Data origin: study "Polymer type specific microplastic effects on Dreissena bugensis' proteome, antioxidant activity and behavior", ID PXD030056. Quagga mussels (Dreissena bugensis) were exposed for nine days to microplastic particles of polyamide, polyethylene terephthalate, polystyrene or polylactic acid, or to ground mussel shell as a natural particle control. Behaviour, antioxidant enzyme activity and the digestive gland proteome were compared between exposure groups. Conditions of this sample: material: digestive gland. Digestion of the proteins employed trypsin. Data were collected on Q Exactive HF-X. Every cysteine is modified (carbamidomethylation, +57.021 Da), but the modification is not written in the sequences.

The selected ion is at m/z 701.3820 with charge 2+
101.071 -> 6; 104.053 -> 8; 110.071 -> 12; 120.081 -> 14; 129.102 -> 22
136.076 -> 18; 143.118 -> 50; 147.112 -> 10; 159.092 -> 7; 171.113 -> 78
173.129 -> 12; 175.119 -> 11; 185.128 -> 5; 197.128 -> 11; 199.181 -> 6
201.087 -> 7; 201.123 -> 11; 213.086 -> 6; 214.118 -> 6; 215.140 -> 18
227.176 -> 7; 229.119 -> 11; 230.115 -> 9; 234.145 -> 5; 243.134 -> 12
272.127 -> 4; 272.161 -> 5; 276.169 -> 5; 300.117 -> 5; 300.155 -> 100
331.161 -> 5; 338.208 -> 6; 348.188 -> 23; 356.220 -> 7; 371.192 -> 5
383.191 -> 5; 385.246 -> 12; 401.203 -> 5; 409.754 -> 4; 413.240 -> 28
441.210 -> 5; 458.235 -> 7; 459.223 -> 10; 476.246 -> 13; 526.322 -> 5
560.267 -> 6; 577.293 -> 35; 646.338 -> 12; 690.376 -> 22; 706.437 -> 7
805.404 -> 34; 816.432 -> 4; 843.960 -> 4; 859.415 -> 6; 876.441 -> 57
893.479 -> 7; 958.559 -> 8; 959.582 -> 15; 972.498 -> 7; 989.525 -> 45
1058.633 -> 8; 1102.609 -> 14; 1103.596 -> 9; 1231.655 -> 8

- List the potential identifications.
  AVEILADITQNSK
Conf.: high

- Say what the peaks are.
    101.071 immonium Q
  129.102 y(1)-18
  143.118 a(2)
  147.112 y(1)
  171.113 b(2)
  185.128 int. LA
  197.128 int. IT-18
  199.181 int. IL-28
  201.123 int. VE-28
  215.140 int. IT
  227.176 int. IL
  229.119 int. VE
  230.115 int. TQ
  234.145 y(2)
  243.134 int. EI
  272.161 a(3)
  300.155 b(3)
  331.161 y(3)-17
  338.208 int. EIL-18
  348.188 y(3)
  356.220 int. EIL
  385.246 a(4)
  401.203 int. ADIT
  413.240 b(4)
  458.235 y(4)-18
  459.223 y(4)-17
  476.246 y(4)
  526.322 b(5)
  560.267 y(5)-17
  577.293 y(5)
  690.376 y(6)
  805.404 y(7)
  859.415 y(8)-17
  876.441 y(8)
  972.498 y(9)-17
  989.525 y(9)
  1102.609 y(10)
  1231.655 y(11)

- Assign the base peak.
  m/z 300.155 is labelled b(3), which refers to the first 3 residues (AVE), charge 1+.

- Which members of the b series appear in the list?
  b2, b3, b4 and b5.

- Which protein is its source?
  Mitochondrial-processing peptidase subunit beta (DPMN_120797, A0A9D4JT09, Dreissena polymorpha), residues 144 to 156.